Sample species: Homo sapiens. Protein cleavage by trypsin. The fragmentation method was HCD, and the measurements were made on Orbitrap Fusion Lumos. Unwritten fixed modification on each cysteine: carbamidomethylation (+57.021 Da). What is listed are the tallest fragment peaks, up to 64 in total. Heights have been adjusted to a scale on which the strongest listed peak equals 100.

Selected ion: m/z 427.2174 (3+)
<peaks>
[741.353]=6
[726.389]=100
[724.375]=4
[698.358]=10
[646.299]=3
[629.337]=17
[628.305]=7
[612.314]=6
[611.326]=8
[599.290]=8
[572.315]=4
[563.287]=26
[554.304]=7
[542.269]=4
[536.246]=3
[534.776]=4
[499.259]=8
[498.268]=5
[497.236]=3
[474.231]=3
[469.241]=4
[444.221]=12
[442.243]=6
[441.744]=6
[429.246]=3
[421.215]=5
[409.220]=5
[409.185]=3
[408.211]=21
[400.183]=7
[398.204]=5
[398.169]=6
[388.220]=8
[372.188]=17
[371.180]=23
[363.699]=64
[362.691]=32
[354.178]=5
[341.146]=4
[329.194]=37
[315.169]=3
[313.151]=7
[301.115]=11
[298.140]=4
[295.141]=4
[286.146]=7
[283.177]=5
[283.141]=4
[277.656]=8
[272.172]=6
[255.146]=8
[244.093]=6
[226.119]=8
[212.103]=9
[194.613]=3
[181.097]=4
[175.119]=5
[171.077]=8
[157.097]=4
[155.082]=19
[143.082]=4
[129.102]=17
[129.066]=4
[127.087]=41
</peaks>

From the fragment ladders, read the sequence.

A precursor at m/z 427.2174 with charge 3+ means a neutral mass of 1278.630 Da.

y series read C-terminus first; origin at water plus a proton (19.018):
y1 175.119: +156.101 = R
y2 272.172: +97.053 = P
y3 329.194: +57.022 = G
y4 444.221: +115.027 = D
y5 572.315: +128.094 = K
y6 629.337: +57.022 = G
y7 726.389: +97.052 = P
The whole peptide (MH+) lies 553.25 above the last y ion, matching residues not identified by this step

b series, N-terminal residue first, counted from a proton (1.007):
b2 155.082: +154.075 = possibly G + P (order not shown)
b3 212.103: +57.021 = G
b4 283.141: +71.038 = A
b5 398.169: +115.028 = D

Joining the ladders at b 398.169 and y 726.389: 156.09 = possibly R, or G + V (order not shown)

These steps get as far as <gap 154.075>GAD<gap 156.09>PGKDGPR, leaving the gaps open.

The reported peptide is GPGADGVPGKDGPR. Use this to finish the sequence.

154.075: GP, 154.074 by calculation
156.09: GV, 156.090 by calculation
Calculated mass 1278.632 Da; observed 1278.630 Da.

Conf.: 99%
Marked peaks:
a2+	127.087
int. GA	129.066
int. GV-CO	129.102
b2+	155.082
int. GV	157.097
y1+	175.119
b3+	212.103
int. PGA	226.119
int. GAD	244.093
y2-NH3+	255.146
y2+	272.172
y5-H2O++	277.656
b4+	283.141
int. PGK	283.177
int. GADG	301.115
y6++	315.169
y3+	329.194
int. PGAD	341.146
y7++	363.699
b5+	398.169
int. PGKD	398.204
y13+++	408.211
precursor-H2O+++	421.215
y9++	441.744
y9++ isotope	442.243
y4+	444.221
int. PGADGV	497.236
y10++	499.259
y11++	534.776
b7-H2O+	536.246
y5-H2O+	554.304
y12++	563.287
y5+	572.315
y6-H2O+	611.326
y6-NH3+	612.314
y6+	629.337
y7+	726.389